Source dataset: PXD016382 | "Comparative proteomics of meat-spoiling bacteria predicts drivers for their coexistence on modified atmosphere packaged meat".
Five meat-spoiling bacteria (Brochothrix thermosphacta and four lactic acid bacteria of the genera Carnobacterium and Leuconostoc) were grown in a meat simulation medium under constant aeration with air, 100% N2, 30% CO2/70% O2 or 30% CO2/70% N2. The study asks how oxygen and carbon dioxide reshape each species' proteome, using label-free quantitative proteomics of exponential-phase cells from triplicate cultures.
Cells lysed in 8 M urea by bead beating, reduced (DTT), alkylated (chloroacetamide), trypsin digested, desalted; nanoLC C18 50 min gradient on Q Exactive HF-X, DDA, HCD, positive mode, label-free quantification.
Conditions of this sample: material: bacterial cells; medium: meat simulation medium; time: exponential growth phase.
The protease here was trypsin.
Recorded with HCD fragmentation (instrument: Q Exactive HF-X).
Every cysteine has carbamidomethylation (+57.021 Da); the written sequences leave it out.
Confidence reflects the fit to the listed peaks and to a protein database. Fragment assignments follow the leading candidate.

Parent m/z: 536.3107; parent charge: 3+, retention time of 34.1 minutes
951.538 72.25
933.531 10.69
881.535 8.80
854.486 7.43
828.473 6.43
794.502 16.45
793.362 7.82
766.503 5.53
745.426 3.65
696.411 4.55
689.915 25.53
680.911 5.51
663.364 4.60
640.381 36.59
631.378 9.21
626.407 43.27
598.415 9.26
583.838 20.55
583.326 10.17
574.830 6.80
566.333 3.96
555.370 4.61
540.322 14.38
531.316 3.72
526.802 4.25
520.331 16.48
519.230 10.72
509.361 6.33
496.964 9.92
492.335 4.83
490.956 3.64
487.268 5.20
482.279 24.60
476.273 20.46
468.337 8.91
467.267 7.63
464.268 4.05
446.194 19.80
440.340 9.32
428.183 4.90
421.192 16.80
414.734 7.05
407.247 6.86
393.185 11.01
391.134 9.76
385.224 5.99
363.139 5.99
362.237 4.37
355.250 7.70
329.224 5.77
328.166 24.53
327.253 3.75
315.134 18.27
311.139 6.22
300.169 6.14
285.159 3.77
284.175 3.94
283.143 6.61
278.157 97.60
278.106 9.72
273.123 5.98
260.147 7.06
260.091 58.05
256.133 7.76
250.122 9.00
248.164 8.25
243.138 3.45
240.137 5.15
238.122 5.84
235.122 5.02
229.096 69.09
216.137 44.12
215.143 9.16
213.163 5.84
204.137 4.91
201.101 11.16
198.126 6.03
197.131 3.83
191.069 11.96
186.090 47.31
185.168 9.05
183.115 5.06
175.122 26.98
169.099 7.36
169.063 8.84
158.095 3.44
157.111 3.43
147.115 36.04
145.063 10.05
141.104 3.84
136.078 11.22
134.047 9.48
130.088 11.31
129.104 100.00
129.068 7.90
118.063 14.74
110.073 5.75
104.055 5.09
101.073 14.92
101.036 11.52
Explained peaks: 147.12 -> y1+ +K | 248.16 -> y2+ +T | 385.22 -> y3+ +H | 482.28 -> y4+ +P | 583.33 -> y5+ +T | 696.41 -> y6+ +I | 854.49 -> y8+ +GT | 951.54 -> y9+ +P | 476.27 -> y9++ | 540.32 -> y10++ +K | 583.84 -> y11++ +S | 640.38 -> y12++ +L | 689.92 -> y13++ +V | 101.04 -> b1+ +(carb)-G | 229.10 -> b2+ +Q | 328.17 -> b3+ +V | 129.10 -> y1-H2O+ | 130.09 -> y1-NH3+ | 464.27 -> y4-H2O+ | 933.53 -> y9-H2O+ | 467.27 -> y9-H2O++ | 531.32 -> y10-H2O++ | 574.83 -> y11-H2O++ | 631.38 -> y12-H2O++ | 680.91 -> y13-H2O++ | 745.43 -> y14-NH3++ | 311.14 -> b3-NH3+ | 201.10 -> a2+ | 300.17 -> a3+ | 238.12 -> PGT-H2O internal | 256.13 -> PGT internal | 329.22 -> LSK internal | 101.07 -> immonium Q | 110.07 -> immonium H
Assignment: (carb)-GQVLSKPGTITPHTK - more likely than not
Neutral mass: 1605.910 Da